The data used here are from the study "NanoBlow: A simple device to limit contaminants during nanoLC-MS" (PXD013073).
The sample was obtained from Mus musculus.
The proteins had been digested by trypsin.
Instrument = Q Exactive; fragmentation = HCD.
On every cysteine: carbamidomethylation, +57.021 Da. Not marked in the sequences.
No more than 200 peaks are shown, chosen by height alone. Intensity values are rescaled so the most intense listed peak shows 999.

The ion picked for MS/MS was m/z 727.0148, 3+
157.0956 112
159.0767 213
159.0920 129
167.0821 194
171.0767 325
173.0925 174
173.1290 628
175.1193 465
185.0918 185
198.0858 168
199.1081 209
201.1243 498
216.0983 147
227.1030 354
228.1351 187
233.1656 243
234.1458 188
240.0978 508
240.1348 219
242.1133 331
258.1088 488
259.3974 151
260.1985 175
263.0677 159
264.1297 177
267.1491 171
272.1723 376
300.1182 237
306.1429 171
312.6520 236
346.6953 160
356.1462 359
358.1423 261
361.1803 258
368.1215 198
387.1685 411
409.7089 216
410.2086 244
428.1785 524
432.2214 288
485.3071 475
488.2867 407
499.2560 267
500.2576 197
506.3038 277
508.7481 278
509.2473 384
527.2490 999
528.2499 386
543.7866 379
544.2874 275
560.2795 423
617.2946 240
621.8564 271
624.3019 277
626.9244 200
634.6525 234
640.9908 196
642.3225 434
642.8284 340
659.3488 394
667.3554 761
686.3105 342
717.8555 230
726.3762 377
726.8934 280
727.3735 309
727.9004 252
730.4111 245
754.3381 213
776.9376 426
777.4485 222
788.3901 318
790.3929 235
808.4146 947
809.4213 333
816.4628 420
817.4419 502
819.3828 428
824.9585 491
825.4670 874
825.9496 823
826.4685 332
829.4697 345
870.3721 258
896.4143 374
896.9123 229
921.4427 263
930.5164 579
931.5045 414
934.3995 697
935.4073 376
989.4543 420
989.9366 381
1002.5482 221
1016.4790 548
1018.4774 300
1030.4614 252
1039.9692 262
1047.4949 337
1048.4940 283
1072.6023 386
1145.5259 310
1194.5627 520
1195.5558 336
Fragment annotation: 175.12 y1 +R, 432.22 y4 +GAE, 560.28 y5 +Q, 659.35 y6 +V, 788.39 y7 +E, 1016.48 y9 +PM, 508.75 y9++, 1145.53 y10 +E, 686.31 y12++ +PE, 157.10 b2 +VG, 808.41 b8, 642.32 y6-NH3, 809.42 b8 iso1
Call: VGDPPQTLPEEPMEVQGAER [fairly confident]
Mods: none | Theoretical neutral mass: 2178.0263 Da | Error: -1.7 ppm | Intensity explained: 15% | Bond coverage: 9 of 19